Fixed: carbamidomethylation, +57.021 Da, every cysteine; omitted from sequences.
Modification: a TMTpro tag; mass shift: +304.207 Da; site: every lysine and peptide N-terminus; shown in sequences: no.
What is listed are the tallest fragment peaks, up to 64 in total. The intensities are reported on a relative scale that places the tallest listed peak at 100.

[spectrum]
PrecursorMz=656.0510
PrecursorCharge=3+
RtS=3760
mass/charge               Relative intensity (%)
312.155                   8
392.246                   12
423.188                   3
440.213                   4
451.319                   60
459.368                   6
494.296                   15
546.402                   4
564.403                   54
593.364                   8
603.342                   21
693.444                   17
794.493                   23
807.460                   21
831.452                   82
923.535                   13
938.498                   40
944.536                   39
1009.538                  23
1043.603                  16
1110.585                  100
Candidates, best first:
- SPNLDLVETEIK, very strong
Molecular formula: C75[13C]14H150N16[15N]4O28
Bond coverage: 9 of 11
Protein's organism: Homo sapiens
Measured neutral mass: 1965.131 Da
Matched peaks:
- b1, 392.246
- internal PNLD, 440.213
- y1, 451.319
- y2, 564.403
- b3, 603.342
- y3, 693.444
- y4, 794.493
- b5, 831.452
- y5, 923.535
- b6, 944.536
- b7, 1043.603

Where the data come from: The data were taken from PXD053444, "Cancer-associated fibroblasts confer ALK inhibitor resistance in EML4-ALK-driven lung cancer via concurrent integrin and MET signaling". Source organism: Homo sapiens. Experimental condition: run type: fraction series; extract: whole proteome (no phospho-enrichment); tmt channels: vehicle (DMSO) or ALK inhibitor (AL1), monoculture or coculture with fibroblasts, 4 replicates each; fraction: 11. Digestion: trypsin. Run on Q Exactive.